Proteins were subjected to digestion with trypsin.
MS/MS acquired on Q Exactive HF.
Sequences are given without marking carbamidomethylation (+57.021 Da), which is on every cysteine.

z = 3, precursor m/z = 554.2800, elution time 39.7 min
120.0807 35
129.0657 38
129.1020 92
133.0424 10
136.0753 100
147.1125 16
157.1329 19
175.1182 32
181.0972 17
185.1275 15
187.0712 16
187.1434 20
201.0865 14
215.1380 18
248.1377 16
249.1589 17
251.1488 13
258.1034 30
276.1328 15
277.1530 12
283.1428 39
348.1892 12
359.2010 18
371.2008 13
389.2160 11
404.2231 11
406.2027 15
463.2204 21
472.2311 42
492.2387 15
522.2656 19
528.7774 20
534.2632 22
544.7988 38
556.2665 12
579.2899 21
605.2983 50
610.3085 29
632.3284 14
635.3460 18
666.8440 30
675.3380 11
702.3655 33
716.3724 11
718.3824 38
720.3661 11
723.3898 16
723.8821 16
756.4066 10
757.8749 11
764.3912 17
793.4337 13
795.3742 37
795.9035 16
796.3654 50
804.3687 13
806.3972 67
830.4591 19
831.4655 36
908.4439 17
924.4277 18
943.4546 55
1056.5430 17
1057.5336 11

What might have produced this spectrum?
AGEALYLHSSSELQR
Confidence: near certain
Also possible: none

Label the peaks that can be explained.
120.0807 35 n/a
129.0657 38 b_2
129.1020 92 n/a
133.0424 10 n/a
136.0753 100 imm(Y)
147.1125 16 n/a
157.1329 19 int. AL-CO
175.1182 32 y_1
181.0972 17 n/a
185.1275 15 int. AL
187.0712 16 int. GE
187.1434 20 n/a
201.0865 14 int. EA
215.1380 18 n/a
248.1377 16 n/a
249.1589 17 int. LY-CO
251.1488 13 int. LH
258.1034 30 b_3
276.1328 15 n/a
277.1530 12 int. LY
283.1428 39 n/a
348.1892 12 int. ALY
359.2010 18 n/a
371.2008 13 n/a
389.2160 11 n/a
404.2231 11 n/a
406.2027 15 n/a
463.2204 21 y_8-H2O²⁺
472.2311 42 y_8²⁺
492.2387 15 n/a
522.2656 19 n/a
528.7774 20 y_9²⁺
534.2632 22 n/a
544.7988 38 n/a
556.2665 12 n/a
579.2899 21 n/a
605.2983 50 b_6
610.3085 29 y_10²⁺
632.3284 14 y_5
635.3460 18 n/a
666.8440 30 y_11²⁺
675.3380 11 n/a
702.3655 33 y_12²⁺
716.3724 11 n/a
718.3824 38 b_7
720.3661 11 n/a
723.3898 16 n/a
723.8821 16 n/a
756.4066 10 n/a
757.8749 11 y_13-H2O²⁺
764.3912 17 n/a
793.4337 13 n/a
795.3742 37 n/a
795.9035 16 n/a
796.3654 50 n/a
804.3687 13 n/a
806.3972 67 y_7
830.4591 19 n/a
831.4655 36 n/a
908.4439 17 n/a
924.4277 18 n/a
943.4546 55 y_8
1056.5430 17 y_9
1057.5336 11 n/a
Apparently also in the isolation window: QFIIAQGSSR [z=2] - b_2 = 276.1328; b_3 = 389.2160; y_4 = 406.2027; y_5 = 534.2632; y_8 = 831.4655